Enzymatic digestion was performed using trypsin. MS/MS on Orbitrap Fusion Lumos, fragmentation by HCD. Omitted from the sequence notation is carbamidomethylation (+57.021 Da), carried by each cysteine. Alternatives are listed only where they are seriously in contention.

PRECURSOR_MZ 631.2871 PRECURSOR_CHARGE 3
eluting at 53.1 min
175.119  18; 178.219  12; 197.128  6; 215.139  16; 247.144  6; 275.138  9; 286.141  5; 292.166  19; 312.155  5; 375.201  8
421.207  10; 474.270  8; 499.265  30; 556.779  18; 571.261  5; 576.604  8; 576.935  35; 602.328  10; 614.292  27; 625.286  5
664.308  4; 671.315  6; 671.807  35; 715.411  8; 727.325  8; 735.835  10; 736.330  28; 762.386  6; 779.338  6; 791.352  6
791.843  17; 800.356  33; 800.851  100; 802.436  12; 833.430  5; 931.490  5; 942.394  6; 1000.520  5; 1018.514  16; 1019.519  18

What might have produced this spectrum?
YKEEN[Deamidated]DDFASFRVDR
How sure: firm, 98%

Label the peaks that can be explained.
y(1) = 175.119 | y(8)^2+ = 499.265 | y(9)^2+ = 556.779 | y(10)^2+ = 614.292 | y(11)^2+ = 671.807 | y(12)^2+ = 736.330 | y(13)^2+ = 800.851 | y(14)^3+ = 576.935 | b(2) = 292.166 | b(3) = 421.207 | y(6)-NH3 = 762.386 | y(7)-NH3 = 833.430 | y(12)-H2O^2+ = 727.325 | y(13)-H2O^2+ = 791.843 | b(2)-NH3 = 275.138 | p-H2O^3+ = 625.286